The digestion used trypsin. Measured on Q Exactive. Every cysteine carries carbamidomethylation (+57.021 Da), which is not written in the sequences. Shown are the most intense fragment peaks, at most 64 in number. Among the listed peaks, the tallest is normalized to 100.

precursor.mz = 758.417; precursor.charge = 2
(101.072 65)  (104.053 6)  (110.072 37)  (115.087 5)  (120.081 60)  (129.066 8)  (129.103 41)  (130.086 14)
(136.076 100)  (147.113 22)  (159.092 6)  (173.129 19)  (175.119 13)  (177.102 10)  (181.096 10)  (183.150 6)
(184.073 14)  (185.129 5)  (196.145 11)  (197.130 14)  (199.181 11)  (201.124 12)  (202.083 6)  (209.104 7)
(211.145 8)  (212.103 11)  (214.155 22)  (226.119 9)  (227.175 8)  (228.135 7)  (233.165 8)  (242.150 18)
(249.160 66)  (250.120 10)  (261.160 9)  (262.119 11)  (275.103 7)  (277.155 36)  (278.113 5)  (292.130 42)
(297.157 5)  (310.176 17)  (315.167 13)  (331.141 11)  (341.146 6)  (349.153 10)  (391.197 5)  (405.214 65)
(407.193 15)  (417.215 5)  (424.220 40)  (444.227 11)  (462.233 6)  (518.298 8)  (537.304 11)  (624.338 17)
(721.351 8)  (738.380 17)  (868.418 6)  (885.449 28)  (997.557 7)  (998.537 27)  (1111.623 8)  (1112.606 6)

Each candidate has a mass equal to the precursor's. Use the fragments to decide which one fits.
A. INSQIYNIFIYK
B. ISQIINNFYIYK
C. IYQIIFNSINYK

Final answer: C, IYQIIFNSINYK. The b and y ions that match come to 5 for A, 4 for B and 12 for C.

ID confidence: 99%
Fragment ions:
101.07,immonium Q
120.08,immonium F
129.10,y1-H2O
130.09,y1-NH3
136.08,immonium Y
147.11,y1
173.13,int SI-CO
184.07,int NS-H2O
199.18,int II-CO
201.12,int SI
202.08,int NS
214.16,int QI-CO
227.18,int II
228.14,int IN
233.17,int IF-CO
242.15,int QI
249.16,a2
250.12,int NY-CO
261.16,int IF
262.12,int FN
277.16,b2
278.11,int NY
292.13,int YQ
297.16,int NSI-H2O
310.18,y2
315.17,int NSI
331.14,int FNS-H2O
349.15,int FNS
391.20,int INY
405.21,b3
407.19,y3-NH3
424.22,y3
462.23,int IFNS
518.30,b4
537.30,y4
624.34,y5
721.35,y6-NH3
738.38,y6
868.42,y7-NH3
885.45,y7
998.54,y8
1111.62,y9